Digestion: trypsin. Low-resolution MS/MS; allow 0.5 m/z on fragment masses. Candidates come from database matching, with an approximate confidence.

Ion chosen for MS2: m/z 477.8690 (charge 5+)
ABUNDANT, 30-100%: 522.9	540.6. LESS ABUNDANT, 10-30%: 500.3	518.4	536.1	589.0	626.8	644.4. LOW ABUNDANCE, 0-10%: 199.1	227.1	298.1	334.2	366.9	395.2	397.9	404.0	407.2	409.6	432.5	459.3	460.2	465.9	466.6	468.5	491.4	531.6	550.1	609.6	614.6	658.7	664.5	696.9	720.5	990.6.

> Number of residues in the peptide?
It contains 21 residues.

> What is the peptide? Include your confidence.
1. LLAPILVHTAEEVWSHTPHVK(+8) [0.99]

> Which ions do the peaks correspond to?
a2 = 199.1 | b2 = 227.1 | b3 = 298.1 | b4 = 395.2 | y7++ = 407.2 | y8++ = 500.3 | y15+++ or y5 = 589.0 | y10++ = 614.6 | y16+++ = 626.8 | b12++ = 644.4 | y17+++ = 664.5 | y18+++ = 696.9 | b7 = 720.5

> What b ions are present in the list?
b2, b3, b4, b7 and b12.

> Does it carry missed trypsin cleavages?
None were missed.

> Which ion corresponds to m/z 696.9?
The signal at m/z 696.9 corresponds to y18+++, namely the last 18 residues (PILVHTAEEVWSHTPHVK), charge 3+.